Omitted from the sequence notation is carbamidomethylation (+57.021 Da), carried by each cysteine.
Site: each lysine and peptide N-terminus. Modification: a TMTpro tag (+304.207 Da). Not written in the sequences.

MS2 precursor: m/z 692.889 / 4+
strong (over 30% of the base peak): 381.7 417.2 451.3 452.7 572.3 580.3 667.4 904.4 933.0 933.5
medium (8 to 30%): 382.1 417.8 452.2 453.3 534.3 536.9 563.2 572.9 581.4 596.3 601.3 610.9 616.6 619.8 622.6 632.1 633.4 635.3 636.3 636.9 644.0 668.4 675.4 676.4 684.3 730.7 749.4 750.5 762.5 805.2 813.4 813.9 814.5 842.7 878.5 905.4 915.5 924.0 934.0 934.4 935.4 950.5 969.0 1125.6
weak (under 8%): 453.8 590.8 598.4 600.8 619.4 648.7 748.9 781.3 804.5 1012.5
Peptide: SAAVEAAPAAGAVEALAVTFSEK
Posterior probability: 0.99
PTMs: only the fixed ones; Molecular formula: C111[13C]14H204N26[15N]4O39; Backbone bonds with an ion: 16 of 22; Organism: Streptomyces formicae; Observed mass: 2767.527 Da; Order not fixed by the main ion series: S1-A3, P8-A10, V13-E14, A15-L16
Matched peaks: 381.7 (b5^2), 417.2 (b6^2), 451.3 (y1), 452.2 (y1+i), 452.7 (b7^2), 534.3 (b3), 572.3 (b10^2), 580.3 (y2), 581.4 (y2+i), 600.8 (b11^2), 633.4 (b4), 635.3 (y9^2), 636.3 (b12^2), 667.4 (y3), 668.4 (y3+i), 749.4 (y11^2), 762.5 (b5), 804.5 (y13-H2O^2), 813.4 (y13^2), 814.5 (y4), 842.7 (b16^2), 878.5 (b17^2), 904.4 (b7), 905.4 (b7+i), 915.5 (y5), 933.5 (y16^2), 969.0 (y17^2 or b19-H2O^2), 1125.6 (b10-H2O)

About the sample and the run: Material from Streptomyces formicae was analysed. The peptides result from digestion with trypsin. For these measurements the instrument was Orbitrap Eclipse and fragmentation was done by CID. Fragment m/z values are accurate only to about 0.5.